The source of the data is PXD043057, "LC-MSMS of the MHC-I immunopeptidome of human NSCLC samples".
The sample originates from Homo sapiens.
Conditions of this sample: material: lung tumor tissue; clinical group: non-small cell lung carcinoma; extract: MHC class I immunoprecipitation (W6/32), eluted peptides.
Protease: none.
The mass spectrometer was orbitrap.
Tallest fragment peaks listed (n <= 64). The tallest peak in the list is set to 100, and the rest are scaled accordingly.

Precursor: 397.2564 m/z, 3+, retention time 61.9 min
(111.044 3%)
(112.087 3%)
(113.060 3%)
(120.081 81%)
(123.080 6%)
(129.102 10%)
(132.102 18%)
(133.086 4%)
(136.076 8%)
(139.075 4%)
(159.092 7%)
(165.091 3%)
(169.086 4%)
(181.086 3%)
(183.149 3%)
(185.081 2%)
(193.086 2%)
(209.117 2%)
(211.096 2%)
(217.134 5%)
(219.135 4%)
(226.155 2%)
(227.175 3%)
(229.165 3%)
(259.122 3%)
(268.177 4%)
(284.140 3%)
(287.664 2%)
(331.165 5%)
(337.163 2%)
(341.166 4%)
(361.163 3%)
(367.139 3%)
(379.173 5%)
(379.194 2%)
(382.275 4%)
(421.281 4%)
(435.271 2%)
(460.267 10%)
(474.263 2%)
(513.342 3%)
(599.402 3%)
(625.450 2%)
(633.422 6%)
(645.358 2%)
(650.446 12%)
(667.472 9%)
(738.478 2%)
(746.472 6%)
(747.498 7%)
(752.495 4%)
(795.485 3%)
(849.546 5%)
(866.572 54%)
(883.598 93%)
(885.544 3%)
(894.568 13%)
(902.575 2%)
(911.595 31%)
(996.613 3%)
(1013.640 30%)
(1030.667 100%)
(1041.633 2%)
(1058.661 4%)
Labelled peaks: 132.10: y1 +L, 667.47: b5, 911.60: b7 +PF, 1058.66: b8 +F, 268.18: b2-NH3, 650.45: b5-NH3, 747.50: b6-NH3, 894.57: b7-NH3, 1041.63: b8-NH3, 883.60: a7, 1030.67: a8, 112.09: Imm-R-NH3, 120.08: Imm-F
Likeliest peptide: KRIIRPFFL (90%)
PTMs: none
Matched intensity: 59%
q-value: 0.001
From protein: Receptor expression-enhancing protein 5 (REEP5, Q00765)
Position in protein: 138-146
Order not shown by the fragments: K1-R5, P6-F7